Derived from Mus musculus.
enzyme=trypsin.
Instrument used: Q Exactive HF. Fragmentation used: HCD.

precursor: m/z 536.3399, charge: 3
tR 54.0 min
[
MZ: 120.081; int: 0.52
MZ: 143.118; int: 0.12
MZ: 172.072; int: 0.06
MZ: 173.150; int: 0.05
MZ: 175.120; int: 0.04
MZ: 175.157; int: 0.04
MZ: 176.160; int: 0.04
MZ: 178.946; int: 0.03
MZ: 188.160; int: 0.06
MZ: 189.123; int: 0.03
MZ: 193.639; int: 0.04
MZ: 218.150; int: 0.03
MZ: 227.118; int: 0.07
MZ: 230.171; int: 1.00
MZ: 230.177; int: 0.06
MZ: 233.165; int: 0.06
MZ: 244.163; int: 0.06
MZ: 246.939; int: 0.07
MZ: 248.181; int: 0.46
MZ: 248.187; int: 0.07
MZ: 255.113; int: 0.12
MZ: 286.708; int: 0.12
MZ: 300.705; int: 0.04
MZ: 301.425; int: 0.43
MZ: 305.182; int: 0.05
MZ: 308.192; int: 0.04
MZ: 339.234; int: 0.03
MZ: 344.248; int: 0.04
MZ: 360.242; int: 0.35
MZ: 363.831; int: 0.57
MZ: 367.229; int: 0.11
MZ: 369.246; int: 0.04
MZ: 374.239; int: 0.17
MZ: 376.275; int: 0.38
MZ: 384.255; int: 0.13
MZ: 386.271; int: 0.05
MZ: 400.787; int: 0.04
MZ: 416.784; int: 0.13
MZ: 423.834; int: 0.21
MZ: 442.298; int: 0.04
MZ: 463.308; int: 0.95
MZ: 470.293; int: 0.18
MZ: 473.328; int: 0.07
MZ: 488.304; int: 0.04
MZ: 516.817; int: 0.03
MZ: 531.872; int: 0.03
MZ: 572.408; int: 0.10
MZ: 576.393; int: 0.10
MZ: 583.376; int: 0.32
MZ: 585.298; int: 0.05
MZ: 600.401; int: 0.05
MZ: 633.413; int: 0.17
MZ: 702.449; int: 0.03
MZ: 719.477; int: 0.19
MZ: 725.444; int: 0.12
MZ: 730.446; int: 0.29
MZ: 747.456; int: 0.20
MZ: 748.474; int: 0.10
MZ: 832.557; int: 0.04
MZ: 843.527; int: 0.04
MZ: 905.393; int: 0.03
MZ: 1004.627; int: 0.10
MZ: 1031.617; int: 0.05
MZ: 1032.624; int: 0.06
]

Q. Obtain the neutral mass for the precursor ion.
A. Result 1605.998 Da; calc: (m/z − 1.00728) × 3.

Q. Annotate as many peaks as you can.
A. 376.275 y1+ +K[+229.1629], 463.308 y2+ +S, 576.393 y3+ +I, 633.413 y4+ +G, 747.456 y5+ +N, 386.271 b1+ +[+229.1629]-R, 193.639 b1++, 244.163 b2++ +T, 600.401 b3+ +L, 300.705 b3++, 374.239 b4++ +F, 1031.617 b7+ +ING, 470.293 b2-NH3+, 583.376 b3-NH3+, 730.446 b4-NH3+, 843.527 b5-NH3+, 572.408 a3+, 120.081 imm F, 230.171 whole tag, 1032.624 b7+ isotope

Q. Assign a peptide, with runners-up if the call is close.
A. [+229.1629]-RTLFINGISK[+229.1629] - very high, 99%

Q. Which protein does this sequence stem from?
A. Mechanosensitive cation channel TMEM63B (Tmem63b, Q3TWI9), residues 240 to 249.

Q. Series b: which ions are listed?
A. b1, b2, b3, b4 and b7.

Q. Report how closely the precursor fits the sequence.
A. Calculated m/z 536.3397 implies an error of +0.4 ppm.